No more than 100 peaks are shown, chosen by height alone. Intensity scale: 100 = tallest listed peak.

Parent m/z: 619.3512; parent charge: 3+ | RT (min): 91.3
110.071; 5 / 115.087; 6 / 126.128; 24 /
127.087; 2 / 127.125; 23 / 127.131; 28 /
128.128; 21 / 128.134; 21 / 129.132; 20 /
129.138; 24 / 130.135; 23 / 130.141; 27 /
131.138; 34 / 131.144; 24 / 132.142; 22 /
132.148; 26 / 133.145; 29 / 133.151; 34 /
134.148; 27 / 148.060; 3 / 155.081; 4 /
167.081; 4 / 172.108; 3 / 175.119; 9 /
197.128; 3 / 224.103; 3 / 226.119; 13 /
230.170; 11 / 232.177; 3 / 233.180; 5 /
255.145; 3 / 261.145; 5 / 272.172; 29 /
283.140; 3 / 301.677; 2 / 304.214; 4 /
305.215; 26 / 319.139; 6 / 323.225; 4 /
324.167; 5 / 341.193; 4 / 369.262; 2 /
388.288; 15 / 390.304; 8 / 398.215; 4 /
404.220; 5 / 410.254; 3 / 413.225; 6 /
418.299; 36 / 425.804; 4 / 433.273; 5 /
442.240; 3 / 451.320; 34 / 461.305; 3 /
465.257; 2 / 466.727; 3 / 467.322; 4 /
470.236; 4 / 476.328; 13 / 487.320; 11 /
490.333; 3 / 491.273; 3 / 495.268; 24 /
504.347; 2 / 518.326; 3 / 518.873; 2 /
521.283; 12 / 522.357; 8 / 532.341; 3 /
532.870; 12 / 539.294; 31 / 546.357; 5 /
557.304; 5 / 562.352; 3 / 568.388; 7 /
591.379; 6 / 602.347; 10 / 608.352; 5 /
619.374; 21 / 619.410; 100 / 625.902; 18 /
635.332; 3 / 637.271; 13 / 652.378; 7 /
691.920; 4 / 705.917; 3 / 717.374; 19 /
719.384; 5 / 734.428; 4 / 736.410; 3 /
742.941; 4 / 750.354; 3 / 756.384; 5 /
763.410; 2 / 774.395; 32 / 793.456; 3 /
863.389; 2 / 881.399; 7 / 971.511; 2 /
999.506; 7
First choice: (+304.21)-K(+304.21)ITIADC(+57.02)GQLE
Estimated confidence: highly likely
Chemical formula: C68[13C]14H140N16[15N]4O25S
Calculated monoisotopic mass: 1855.0370 Da
Protein match: Peptidyl-prolyl cis-trans isomerase A (PPIA, P62937)
Organism: Homo sapiens
Measured neutral mass: 1855.032 Da
Order not shown by the fragments: none
Peak annotations: y1 148.060 | y2 261.145 | b1²⁺ 369.262 | b2²⁺ 425.804 | b3²⁺ 476.328 | b4²⁺ 532.870 | b5²⁺ 568.388 | b6²⁺ 625.902 | b7²⁺ 705.917 | b8²⁺ 734.428 | b3-H2O²⁺ 467.322 | intact tag 305.215 | tag reporter 126.128 | tag reporter 127.125 | tag reporter 127.131 | tag reporter 128.128 | tag reporter 128.134 | tag reporter 129.132 | tag reporter 129.138 | tag reporter 130.135 | tag reporter 130.141 | tag reporter 131.138 | tag reporter 131.144 | tag reporter 132.142 | tag reporter 132.148 | tag reporter 133.145 | tag reporter 133.151 | tag reporter 134.148

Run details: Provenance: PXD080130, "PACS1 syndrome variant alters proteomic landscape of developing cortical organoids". Species: Homo sapiens. The sample: material: cortical organoids. Cleaved with trypsin. MS/MS on Orbitrap Fusion Lumos, fragmentation by HCD.